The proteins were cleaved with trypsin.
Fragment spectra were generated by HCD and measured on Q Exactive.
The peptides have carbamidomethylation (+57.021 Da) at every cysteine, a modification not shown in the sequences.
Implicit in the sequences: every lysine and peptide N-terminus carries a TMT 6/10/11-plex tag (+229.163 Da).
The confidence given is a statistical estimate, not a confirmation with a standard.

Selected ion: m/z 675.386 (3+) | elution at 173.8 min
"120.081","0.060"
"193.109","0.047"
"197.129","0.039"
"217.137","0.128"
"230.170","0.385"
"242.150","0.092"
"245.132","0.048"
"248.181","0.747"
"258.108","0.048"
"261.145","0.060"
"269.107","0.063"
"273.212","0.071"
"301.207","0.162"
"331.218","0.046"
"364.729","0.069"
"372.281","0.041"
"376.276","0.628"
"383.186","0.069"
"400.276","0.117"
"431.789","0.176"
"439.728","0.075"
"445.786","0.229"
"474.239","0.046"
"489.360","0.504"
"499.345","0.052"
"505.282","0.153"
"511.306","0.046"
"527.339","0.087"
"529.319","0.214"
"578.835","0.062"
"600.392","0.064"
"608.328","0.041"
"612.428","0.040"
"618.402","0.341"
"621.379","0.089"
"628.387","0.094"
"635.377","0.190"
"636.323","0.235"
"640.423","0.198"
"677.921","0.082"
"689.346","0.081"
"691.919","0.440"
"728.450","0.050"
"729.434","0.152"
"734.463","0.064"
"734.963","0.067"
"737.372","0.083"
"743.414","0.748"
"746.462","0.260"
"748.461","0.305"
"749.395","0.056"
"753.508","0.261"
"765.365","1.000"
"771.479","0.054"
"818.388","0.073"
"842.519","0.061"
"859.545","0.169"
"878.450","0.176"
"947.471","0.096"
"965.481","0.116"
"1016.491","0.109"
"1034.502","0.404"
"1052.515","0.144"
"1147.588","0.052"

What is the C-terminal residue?
K, that is, lysine.

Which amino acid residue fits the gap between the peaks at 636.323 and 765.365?
Gap of 129.042 observed, consistent with residue mass 129.043 for glutamate (E).

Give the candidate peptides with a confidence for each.
TSSMEISSILQELK 99%

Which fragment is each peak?
- 376.276: y1
- 489.360: y2
- 618.402: y3
- 746.462: y4
- 859.545: y5
- 331.218: b1
- 505.282: b3
- 636.323: b4
- 765.365: b5
- 878.450: b6
- 965.481: b7
- 1052.515: b8
- 600.392: y3-H2O
- 728.450: y4-H2O
- 729.434: y4-NH3
- 364.729: y4-H2O²⁺
- 842.519: y5-NH3
- 947.471: b7-H2O
- 1034.502: b8-H2O
- 1147.588: b9-H2O
- 608.328: a4
- 737.372: a5
- 242.150: int LQ
- 258.108: int QE
- 230.170: intact tag

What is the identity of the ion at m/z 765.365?
You are looking at b5 at m/z 765.365, which corresponds to the first 5 residues (TSSME), charge 1+.